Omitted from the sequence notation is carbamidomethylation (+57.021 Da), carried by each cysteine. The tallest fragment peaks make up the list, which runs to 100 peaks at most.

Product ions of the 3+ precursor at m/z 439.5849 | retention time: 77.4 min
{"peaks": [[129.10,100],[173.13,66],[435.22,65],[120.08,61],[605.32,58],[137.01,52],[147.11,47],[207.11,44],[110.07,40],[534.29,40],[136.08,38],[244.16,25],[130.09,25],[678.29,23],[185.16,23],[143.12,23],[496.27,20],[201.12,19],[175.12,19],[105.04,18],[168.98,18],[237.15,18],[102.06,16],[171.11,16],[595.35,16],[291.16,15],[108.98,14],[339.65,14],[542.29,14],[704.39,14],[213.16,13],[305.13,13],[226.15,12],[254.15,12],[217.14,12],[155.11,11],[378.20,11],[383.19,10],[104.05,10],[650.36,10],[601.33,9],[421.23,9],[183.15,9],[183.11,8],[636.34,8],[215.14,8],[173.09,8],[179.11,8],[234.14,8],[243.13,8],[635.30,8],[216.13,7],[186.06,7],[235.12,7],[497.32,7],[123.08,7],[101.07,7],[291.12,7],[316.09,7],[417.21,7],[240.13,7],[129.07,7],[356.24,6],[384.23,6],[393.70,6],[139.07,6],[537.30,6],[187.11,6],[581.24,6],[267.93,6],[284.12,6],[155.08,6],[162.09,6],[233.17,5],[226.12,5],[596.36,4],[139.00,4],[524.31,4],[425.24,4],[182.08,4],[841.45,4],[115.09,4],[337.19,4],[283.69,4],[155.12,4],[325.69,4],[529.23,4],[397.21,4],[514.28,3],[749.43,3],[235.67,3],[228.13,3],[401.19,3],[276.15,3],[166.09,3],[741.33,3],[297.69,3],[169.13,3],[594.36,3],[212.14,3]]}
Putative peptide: VLQ[Deamidated]ATVVAVGSGSK (good, 95%)
Theoretical neutral mass: 1315.7347 Da; Precursor error: -1.4 ppm; Explained intensity: 34%; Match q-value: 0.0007; Residues whose order the peaks leave open: V1-L2, Q3-T5
What each peak is: 147.11 -> y1; 234.14 -> y2; 291.16 -> y3; 378.20 -> y4; 435.22 -> y5; 534.29 -> y6; 605.32 -> y7; 704.39 -> y8; 213.16 -> b2; 514.28 -> b5; 129.10 -> y1-18; 130.09 -> y1-17; 216.13 -> y2-18; 417.21 -> y5-18; 496.27 -> b5-18; 595.35 -> b6-18; 185.16 -> a2; 228.13 -> int(AVG)

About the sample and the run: Species in the dataset: Macaca mulatta and Rattus norvegicus. Recorded for this sample: material: dorsolateral prefrontal cortex; time: 15.5 years of age; age group: young; extract: heat-stable fraction, total lysate (unenriched). Proteins were digested with trypsin. Instrument = Q Exactive.